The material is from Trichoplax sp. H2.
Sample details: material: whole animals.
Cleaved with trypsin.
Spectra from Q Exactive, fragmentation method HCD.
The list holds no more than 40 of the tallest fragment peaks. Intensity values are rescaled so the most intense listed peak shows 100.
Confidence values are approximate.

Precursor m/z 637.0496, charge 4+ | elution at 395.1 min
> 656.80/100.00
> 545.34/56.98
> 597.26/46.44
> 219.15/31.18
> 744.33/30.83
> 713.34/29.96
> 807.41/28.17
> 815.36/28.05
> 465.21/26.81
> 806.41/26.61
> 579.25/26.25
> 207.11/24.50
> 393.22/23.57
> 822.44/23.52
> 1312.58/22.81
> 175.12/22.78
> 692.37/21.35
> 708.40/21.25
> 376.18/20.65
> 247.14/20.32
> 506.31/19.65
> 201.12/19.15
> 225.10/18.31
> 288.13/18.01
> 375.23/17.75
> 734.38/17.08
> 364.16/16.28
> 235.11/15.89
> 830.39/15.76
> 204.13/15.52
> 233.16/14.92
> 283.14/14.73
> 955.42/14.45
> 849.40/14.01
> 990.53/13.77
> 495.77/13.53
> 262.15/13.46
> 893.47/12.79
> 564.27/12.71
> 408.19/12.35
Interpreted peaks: 204.13 = y2 +GK; 364.16 = y3 +C(+57.02); 465.21 = y4 +T; 564.27 = y5 +V; 734.38 = y7 +GI; 849.40 = y8 +D; 1312.58 = y12; 656.80 = y12^2; 713.34 = y13^2 +L; 830.39 = y15^2 +SF; 225.10 = b2 +SH; 597.26 = b6; 744.33 = b7 +F; 815.36 = b8 +A; 408.19 = b8^2; 955.42 = b10-H2O; 201.12 = internal VT; 207.11 = internal SF-CO; 219.15 = internal VF-CO; 235.11 = internal SF; 247.14 = internal VF
Best hit: SHGESVFAASFLPNDHDGIVTC(+57.02)GK, high
Chemical formula: C110H165N31O37S | Precursor error: -0.4 ppm | Bonds covered: 13 of 23 | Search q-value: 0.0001 | Order not fixed by the main ion series: S1-H2, G3-V6, S10-F11, P13-H16, G18-I19, G23-K24